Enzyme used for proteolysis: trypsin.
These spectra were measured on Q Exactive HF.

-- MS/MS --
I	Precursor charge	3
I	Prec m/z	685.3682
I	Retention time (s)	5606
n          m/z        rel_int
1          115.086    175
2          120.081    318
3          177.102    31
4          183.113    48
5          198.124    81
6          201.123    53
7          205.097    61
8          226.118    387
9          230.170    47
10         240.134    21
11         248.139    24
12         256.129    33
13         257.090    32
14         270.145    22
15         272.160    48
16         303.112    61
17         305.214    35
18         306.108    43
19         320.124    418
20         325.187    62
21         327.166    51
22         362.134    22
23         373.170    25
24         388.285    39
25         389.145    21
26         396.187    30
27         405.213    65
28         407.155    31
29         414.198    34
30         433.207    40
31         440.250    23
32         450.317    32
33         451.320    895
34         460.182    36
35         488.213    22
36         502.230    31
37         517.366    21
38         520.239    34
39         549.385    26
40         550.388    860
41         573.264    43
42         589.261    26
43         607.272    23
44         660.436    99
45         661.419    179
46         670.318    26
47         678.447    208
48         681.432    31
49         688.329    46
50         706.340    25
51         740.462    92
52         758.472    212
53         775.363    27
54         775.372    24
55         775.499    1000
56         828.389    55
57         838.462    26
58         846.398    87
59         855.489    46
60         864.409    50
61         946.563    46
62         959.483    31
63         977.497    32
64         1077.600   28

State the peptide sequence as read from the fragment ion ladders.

Precursor: m/z 685.3682; charge: 3+; neutral mass: 2053.083 Da.

Here is the y series, read from the C-terminus and starting from water plus a proton (19.018):
y1 451.320: +432.302 = K(+304.21)
y2 550.388: +99.068 = V
y3 678.447: +128.059 = Q
y4 775.499: +97.052 = P
y6 946.563: +171.064 = possibly G + N (order not shown)
y7 1077.600: +131.037 = M
Taking the last y ion from MH+ leaves 976.49 = a gap, left open

The b ions, taken from the N-terminus, build up from a proton (1.007):
b2 205.097: +204.090 = possibly F + G (order not shown)
b3 320.124: +115.027 = D
b4 433.207: +113.083 = L/I
b5 520.239: +87.032 = S
b6 607.272: +87.033 = S
b7 706.340: +99.068 = V
b9 864.409: +158.069 = possibly A + S, or G + T (order not shown)
b10 977.497: +113.088 = L/I

Combined: {204.090}DLSSV{158.069}LM{171.064}PQVK(tmtpro). These steps give only the mass of each gap. Each L may be isoleucine.

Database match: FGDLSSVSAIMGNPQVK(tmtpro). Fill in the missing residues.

The gap of 204.090 is FG, calculated 204.090.
The gap of 158.069 is SA, calculated 158.069.
The gap of 171.064 is GN, calculated 171.064.
Peptide mass: 2053.084 Da (calculated).

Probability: 0.99
Peak annotations: 775.499: y4, 451.320: y1, 550.388: y2, 320.124: b3, 226.118: internal PQ, 120.081: imm. F, 758.472: y4-17, 678.447: y3, 661.419: y3-17, 660.436: y3-18, 846.398: b9-18, 198.124: internal PQ-28, 405.213: a4, 325.187: internal PQV, 205.097: b2, 303.112: internal MGN, 201.123: internal LS, 864.409: b9, 272.160: internal SAI, 183.113: internal LS-18, 946.563: y6, 688.329: b7-18, 433.207: b4, 305.214: tag ion, 520.239: b5, 977.497: b10, 959.483: b10-18, 177.102: a2, 502.230: b5-18, 1077.600: y7, 775.363: b8-18, 589.261: b6-18, 706.340: b7, 373.170: internal GDLS, 607.272: b6